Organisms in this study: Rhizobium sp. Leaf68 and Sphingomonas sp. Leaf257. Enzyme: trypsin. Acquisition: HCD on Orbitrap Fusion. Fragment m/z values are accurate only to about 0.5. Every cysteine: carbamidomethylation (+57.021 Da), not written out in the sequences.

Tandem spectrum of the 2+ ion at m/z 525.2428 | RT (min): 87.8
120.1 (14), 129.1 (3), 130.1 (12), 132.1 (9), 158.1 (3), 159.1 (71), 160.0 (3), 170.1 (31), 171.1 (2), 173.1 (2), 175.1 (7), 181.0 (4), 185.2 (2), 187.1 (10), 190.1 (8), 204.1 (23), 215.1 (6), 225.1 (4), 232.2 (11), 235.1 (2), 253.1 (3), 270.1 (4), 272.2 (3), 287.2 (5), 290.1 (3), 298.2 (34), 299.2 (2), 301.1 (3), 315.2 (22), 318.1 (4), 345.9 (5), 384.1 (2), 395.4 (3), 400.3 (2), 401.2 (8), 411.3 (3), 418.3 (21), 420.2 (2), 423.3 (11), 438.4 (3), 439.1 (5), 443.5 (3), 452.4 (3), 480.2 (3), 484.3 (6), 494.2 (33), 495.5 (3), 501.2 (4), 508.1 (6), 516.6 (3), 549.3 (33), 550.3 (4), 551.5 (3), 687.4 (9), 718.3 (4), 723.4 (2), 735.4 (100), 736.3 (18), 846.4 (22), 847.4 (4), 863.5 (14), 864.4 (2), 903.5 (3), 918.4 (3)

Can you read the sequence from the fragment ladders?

The uncharged mass of the precursor at m/z 525.2428 (2+) is 1048.471 Da.

y series, read from the C-terminus, beginning at water plus a proton (19.018):
y1 175.1: +156.1 = R
y2 232.2: +57.1 = G
y3 418.3: +186.1 = W
y4 549.3: +131.0 = M
y5 735.4: +186.1 = W
y6 863.5: +128.1 = K/Q
From the last y ion to the whole peptide (MH+): 186.0 = W

b-ion series, N-terminus onward, starting at 1.007 (a proton):
b2 315.2: +314.2 = a mass that would fit K/Q + W
b3 501.2: +186.0 = W

WQWMWGR, calculated mass 1048.470 Da, is the peptide that was matched. The ladders do not distinguish K from Q.

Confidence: firm, 99%
Annotation:
  175.1 y(1) +R
  232.2 y(2) +G
  418.3 y(3) +W
  549.3 y(4) +M
  735.4 y(5) +W
  863.5 y(6) +Q
  315.2 b(2) +WQ
  501.2 b(3) +W
  158.1 y(1)-NH3
  215.1 y(2)-NH3
  400.3 y(3)-H2O
  401.2 y(3)-NH3
  718.3 y(5)-NH3
  846.4 y(6)-NH3
  298.2 b(2)-NH3
  484.3 b(3)-NH3
  287.2 a(2)
  550.3 y(4) isotope
  736.3 y(5) isotope
  864.4 y(6) isotope